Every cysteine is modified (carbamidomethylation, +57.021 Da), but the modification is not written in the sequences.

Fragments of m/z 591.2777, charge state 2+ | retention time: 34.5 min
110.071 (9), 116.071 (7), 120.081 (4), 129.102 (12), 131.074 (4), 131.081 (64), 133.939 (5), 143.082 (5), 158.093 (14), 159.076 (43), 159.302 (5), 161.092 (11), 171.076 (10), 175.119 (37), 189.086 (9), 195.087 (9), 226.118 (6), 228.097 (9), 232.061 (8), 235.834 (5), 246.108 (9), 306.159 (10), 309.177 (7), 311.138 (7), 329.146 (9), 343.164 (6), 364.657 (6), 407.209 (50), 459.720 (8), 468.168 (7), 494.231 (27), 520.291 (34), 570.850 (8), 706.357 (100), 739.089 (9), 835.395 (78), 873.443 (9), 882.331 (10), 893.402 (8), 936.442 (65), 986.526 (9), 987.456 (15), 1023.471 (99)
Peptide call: SASTQ(+0.98)DALTMR, 0.99
PTMs: deamidation on Q5 | Calculated monoisotopic mass: 1180.5394 Da | Protein match: Tumor necrosis factor receptor superfamily member 19 (TNFRSF19, Q9NS68) | Protein positions: 385-395 | Observed mass: 1180.541 Da | Residues whose order the peaks leave open: S1-A2, D6-A7
Assigned peaks:
mz,ion
706.36,y6
1023.47,y9
835.40,y7
936.44,y8
131.08,a2
407.21,y3
159.08,b2
175.12,y1
520.29,y4
158.09,y1-NH3
161.09,int ST-CO
306.16,y2
171.08,int ST-H2O
189.09,int ST
246.11,b3
329.15,b4-H2O
228.10,b3-H2O
459.72,y8-H2O²⁺

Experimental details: In terms of species, the sample is from Homo sapiens. The spectra were recorded with HCD fragmentation.